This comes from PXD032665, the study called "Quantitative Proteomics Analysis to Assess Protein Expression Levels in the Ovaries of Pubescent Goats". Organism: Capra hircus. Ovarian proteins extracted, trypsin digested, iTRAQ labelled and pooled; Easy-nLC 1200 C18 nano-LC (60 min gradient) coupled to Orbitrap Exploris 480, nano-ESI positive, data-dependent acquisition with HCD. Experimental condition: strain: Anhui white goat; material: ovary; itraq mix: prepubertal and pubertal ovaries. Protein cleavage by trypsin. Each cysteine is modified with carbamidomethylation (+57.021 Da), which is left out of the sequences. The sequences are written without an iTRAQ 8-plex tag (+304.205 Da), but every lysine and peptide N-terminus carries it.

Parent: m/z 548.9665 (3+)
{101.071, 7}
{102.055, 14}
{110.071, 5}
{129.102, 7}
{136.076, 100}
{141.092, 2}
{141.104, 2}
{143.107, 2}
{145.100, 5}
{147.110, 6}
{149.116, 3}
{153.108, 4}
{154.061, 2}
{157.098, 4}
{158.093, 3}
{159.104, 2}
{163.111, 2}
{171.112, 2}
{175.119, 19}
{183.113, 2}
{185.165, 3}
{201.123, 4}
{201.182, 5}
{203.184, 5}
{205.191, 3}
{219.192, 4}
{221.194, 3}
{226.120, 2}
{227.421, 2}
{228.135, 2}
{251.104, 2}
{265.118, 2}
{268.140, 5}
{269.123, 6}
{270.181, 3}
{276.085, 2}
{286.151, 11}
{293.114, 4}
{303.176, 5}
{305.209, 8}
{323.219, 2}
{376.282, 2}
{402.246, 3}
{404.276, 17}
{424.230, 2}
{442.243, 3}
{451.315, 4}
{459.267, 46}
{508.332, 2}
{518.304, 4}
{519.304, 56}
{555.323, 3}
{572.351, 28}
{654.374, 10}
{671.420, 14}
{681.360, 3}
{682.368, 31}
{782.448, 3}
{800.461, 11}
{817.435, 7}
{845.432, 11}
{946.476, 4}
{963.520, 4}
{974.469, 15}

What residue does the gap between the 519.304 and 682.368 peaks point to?
Delta = 163.064; match: tyrosine (Y) (residue mass 163.063).

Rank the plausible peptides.
VDYYEVLGVQR
Assignment confidence: almost certain, 99%

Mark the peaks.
{"101.07": "Q immonium", "102.06": "E immonium", "129.10": "int. GV-28", "136.08": "Y immonium", "157.10": "int. GV", "158.09": "y1-17", "171.11": "int. LG", "175.12": "y1", "228.14": "int. VQ", "265.12": "int. YE-28", "270.18": "int. VLG", "286.15": "y2-17", "293.11": "int. YE", "303.18": "y2", "305.21": "whole tag", "376.28": "a1", "402.25": "y3", "404.28": "b1", "442.24": "y4-17", "459.27": "y4", "519.30": "b2", "555.32": "y5-17", "572.35": "y5", "654.37": "a3", "671.42": "y6", "682.37": "b3", "782.45": "y7-18", "800.46": "y7", "817.44": "a4", "845.43": "b4", "946.48": "a5", "963.52": "y8", "974.47": "b5"}

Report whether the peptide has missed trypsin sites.
Zero missed sites.

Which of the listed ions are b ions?
b1, b2, b3, b4 and b5.

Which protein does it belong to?
DnaJ heat shock protein family (Hsp40) member B6 (DNAJB6, A0A8C2PBL6), residues 2 to 12.